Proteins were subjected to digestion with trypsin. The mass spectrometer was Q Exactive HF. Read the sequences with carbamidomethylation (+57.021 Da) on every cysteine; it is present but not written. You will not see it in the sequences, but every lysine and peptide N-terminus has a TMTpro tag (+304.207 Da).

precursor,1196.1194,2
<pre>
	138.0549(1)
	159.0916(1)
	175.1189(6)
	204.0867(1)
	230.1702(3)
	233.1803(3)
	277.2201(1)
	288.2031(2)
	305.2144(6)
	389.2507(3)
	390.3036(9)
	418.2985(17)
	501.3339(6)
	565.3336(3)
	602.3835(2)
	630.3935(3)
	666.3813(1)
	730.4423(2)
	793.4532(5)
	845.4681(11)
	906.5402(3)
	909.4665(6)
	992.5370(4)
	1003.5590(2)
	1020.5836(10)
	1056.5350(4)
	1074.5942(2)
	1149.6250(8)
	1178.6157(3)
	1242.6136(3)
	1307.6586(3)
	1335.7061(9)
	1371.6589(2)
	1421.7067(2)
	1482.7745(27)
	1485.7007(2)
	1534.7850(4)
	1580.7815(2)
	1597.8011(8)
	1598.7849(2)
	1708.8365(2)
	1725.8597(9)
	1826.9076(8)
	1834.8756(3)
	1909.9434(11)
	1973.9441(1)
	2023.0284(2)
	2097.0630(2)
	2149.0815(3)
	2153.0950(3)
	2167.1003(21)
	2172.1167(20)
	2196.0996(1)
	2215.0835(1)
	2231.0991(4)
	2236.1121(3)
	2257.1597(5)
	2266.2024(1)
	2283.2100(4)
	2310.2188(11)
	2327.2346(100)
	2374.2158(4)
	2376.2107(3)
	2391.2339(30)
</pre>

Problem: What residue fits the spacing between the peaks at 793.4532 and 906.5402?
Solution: The match is leucine or isoleucine (L/I): gap 113.0870, residue mass 113.0841.

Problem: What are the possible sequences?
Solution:
1. LM(+15.99)TQDFWENLYQLTLR - 0.99

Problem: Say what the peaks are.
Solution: {"y1 +R": 175.1189, "y2 +L": 288.2031, "y3 +T": 389.2507, "y5 +QL": 630.3935, "y6 +Y": 793.4532, "y7 +L": 906.5402, "y8 +N": 1020.5836, "y9 +E": 1149.6250, "y10 +W": 1335.7061, "y11 +F": 1482.7745, "y12 +D": 1597.8011, "y13 +Q": 1725.8597, "y14 +T": 1826.9076, "y15 +M(+15.99)": 1973.9441, "b1 +L": 418.2985, "b2 +M(+15.99)": 565.3336, "b3 +T": 666.3813, "b5 +QD": 909.4665, "b6 +F": 1056.5350, "b7 +W": 1242.6136, "b8 +E": 1371.6589, "b9 +N": 1485.7007, "b10 +L": 1598.7849, "y8-NH3": 1003.5590, "y13-NH3": 1708.8365, "y15-CH4SO": 1909.9434, "b2-CH4SO": 501.3339, "b3-CH4SO": 602.3835, "b4-CH4SO": 730.4423, "b5-CH4SO": 845.4681, "b6-CH4SO": 992.5370, "b7-CH4SO": 1178.6157, "b8-CH4SO": 1307.6586, "b9-CH4SO": 1421.7067, "b10-CH4SO": 1534.7850, "b10-H2O": 1580.7815, "a1": 390.3036, "precursor": 2391.2339, "imm(W)": 159.0916, "whole tag": 305.2144}

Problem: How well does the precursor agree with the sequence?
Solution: Taking 1196.1205 as the calculated m/z, the error equals -0.9 ppm.

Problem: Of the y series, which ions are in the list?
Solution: y1, y2, y3, y5, y6, y7, y8, y9, y10, y11, y12, y13, y14 and y15.